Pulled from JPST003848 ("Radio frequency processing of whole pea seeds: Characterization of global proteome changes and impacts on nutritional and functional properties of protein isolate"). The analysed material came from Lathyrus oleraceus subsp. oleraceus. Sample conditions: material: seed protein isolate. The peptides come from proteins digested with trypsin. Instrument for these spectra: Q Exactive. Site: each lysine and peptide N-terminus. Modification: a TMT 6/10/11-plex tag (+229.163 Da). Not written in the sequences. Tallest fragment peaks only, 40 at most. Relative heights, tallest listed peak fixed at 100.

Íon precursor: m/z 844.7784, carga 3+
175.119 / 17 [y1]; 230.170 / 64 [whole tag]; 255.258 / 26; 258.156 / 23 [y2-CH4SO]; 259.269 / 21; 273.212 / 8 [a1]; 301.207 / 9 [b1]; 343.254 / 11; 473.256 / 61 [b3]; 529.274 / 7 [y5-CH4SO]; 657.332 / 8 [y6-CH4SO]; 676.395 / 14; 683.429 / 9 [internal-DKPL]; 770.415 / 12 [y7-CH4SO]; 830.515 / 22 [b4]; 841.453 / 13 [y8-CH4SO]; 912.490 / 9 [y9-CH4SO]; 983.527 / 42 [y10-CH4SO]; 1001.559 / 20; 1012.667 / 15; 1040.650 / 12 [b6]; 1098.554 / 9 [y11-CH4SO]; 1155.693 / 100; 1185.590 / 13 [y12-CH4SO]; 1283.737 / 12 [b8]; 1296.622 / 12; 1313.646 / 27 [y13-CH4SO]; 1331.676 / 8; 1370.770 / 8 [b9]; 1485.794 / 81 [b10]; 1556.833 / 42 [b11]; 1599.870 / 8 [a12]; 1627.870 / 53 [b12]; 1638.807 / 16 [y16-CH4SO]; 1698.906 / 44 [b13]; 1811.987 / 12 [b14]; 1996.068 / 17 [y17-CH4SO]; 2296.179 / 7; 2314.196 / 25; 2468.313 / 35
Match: AGDKPLDQSDAAAIQAAEM(+15.99)R
Estimated confidence: 99%
Elemental formula: C100[13C]8H180N28[15N]2O37S
Calculated mass: 2531.3055 Da
Source protein: SMP domain-containing protein (KIW84_061671, A0A9D4W4V1)
Protein's organism: Pisum sativum
Observed mass: 2531.313 Da
Order not shown by the fragments: G2-D3, P5-L6, D7-Q8, Q15-M19